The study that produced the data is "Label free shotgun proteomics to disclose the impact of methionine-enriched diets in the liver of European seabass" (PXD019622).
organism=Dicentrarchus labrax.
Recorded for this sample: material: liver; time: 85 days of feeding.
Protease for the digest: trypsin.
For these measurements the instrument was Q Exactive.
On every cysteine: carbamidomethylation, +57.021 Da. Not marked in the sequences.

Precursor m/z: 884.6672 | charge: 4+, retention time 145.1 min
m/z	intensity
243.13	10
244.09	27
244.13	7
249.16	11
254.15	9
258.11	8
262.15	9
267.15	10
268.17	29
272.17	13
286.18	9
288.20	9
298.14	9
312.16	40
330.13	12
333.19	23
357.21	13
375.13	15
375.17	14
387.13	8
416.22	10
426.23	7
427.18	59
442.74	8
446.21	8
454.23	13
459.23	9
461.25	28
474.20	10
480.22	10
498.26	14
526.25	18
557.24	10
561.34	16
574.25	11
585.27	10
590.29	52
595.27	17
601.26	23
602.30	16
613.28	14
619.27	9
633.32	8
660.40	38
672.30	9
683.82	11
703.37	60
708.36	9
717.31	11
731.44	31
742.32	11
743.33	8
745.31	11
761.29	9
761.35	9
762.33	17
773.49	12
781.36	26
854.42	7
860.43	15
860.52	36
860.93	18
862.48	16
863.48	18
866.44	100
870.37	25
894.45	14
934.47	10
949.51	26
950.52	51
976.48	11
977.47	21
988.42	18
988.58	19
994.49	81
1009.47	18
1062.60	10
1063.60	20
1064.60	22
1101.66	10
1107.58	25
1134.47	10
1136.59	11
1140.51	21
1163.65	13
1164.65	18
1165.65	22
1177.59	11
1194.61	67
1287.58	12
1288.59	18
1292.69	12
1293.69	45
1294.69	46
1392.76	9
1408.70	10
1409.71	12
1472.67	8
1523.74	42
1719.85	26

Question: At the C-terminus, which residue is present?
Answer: Arginine (R)

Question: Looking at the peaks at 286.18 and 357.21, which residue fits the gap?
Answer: The interval measures 71.03 and matches alanine (A), residue mass 71.04.

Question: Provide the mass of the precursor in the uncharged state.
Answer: 3534.640 Da; that is (m/z − 1.00728) times 4.

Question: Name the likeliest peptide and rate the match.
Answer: ATIANMCPEYGATAAFFPVDDVSIQYLEQTGR
Match probability: 99%

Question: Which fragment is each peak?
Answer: 244.13 = ATA internal; 268.17 = b3-H2O; 286.18 = b3; 312.16 = PVD internal; 330.13 = VDD internal; 333.19 = y3; 357.21 = b4; 387.13 = CPE internal; 427.18 = PVDD internal; 454.23 = b5-NH3; 459.23 = FPVD internal; 461.25 = y4; 526.25 = PVDDV internal; 585.27 = b6-NH3; 590.29 = y5; 602.30 = b6; 613.28 = PVDDVS internal; 619.27 = PEYGAT internal; 703.37 = y6; 745.31 = b7-NH3; 762.33 = b7; 860.43 = y15++; 860.93 = y15++ isotope; 866.44 = y7; 976.48 = y8-H2O; 977.47 = y8-NH3; 988.42 = b9; 994.49 = y8; 1107.58 = y9; 1134.47 = b10-NH3; 1177.59 = y10-NH3; 1194.61 = y10; 1293.69 = y11; 1294.69 = y11 isotope; 1408.70 = y12; 1409.71 = y12 isotope; 1523.74 = y13; 1719.85 = y15

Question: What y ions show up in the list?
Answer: y3, y4, y5, y6, y7, y8, y9, y10, y11, y12, y13 and y15.

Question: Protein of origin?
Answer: Cytoplasmic aconitate hydratase (A0A8C4GKU6), residues 295 to 326.

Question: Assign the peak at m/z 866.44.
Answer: m/z 866.44 represents y7, namely the last 7 residues (YLEQTGR), charge 1+.

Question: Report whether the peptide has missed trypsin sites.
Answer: No, none.